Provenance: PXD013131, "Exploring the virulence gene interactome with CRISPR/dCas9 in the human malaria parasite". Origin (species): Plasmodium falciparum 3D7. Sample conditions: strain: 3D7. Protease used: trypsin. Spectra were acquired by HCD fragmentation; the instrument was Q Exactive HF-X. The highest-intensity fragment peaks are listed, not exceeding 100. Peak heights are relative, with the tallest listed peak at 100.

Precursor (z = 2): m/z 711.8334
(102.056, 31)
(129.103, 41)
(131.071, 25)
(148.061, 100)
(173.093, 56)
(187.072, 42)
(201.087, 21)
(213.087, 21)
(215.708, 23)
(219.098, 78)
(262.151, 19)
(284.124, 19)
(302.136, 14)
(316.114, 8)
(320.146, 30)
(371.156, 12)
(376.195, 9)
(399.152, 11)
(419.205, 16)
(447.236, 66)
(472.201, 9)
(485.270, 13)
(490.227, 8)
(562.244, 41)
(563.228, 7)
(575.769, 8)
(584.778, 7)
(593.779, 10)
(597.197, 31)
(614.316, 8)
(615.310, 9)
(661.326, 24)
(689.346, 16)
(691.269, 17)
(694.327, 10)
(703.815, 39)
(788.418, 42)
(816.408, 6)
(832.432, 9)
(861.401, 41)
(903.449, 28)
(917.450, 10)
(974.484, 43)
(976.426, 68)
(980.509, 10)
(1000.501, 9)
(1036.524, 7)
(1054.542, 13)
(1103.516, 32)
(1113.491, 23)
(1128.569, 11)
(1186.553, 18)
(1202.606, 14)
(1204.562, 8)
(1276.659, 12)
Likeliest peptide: GETTTKAVDAETAE [confident]
Formula: C57H95N15O27 | Calculated mass: 1421.6522 Da | Matched intensity: 41% | Bond coverage: 8 of 13 | Source protein: Immunoglobulin G-binding protein G (spg, P06654) | Residues: 310-323 | Measured neutral mass: 1421.652 Da | Residues the ladder does not order: G1-E2, T3-A7
Fragment assignments:
148.061 y1
219.098 y2
974.484 b10
788.418 b8
187.072 b2
1103.516 b11
102.056 imm E
320.146 y3
903.449 b9
201.087 y2-H2O
1186.553 b12-H2O
689.346 b7
302.136 y3-H2O
371.156 b4-H2O
593.779 b12-H2O²⁺
472.201 b5-H2O
1204.562 b12
316.114 int DAE